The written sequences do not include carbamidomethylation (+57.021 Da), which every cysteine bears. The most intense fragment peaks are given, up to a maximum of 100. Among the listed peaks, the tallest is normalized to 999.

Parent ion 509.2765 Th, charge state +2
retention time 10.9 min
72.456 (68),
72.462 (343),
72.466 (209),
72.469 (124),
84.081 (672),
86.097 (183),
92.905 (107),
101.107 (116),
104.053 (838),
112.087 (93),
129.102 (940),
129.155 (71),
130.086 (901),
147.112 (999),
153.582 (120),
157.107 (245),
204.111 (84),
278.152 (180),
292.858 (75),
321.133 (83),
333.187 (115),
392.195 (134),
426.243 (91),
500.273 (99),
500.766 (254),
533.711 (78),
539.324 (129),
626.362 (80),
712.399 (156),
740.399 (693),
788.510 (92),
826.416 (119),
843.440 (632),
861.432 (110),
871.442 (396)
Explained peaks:
K-NH3 immonium: 84.081
L/I immonium: 86.097
K immonium: 101.107
M immonium: 104.053
R-NH3 immonium: 112.087
y1-H2O: 129.102
y1-NH3: 130.086
y1: 147.112
y2: 278.152
b7-H2O 2+: 333.187
y4: 392.195
b4: 426.243
p-H2O 2+: 500.273
p-NH3 2+: 500.766
b5: 539.324
b6: 626.362
b8: 740.399
y9-H2O: 843.440
b9: 871.442
Best candidate: RPTALSGGMK (0.99)
PTMs: none; Calculated monoisotopic mass: 1016.5437 Da; Explained intensity: 78%; Bond coverage: 5 of 9; Protein's organism: Nitrospira moscoviensis

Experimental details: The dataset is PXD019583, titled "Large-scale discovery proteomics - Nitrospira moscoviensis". Source species: Nitrospira moscoviensis. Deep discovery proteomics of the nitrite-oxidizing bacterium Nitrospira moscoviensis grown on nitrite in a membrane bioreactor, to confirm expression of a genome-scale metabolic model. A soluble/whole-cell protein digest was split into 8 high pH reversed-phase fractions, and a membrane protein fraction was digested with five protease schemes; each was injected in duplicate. The sample: run type: fraction series; strain: M-1; genome: NZ_CP011801.1; material: cells; medium: NOB mineral salts medium with nitrite; setting: membrane bioreactor, steady state; extract: soluble protein fraction, high pH reversed-phase fractionated; fraction: high pH fraction 6. Protease for the digest: trypsin. For these measurements the instrument was Q Exactive.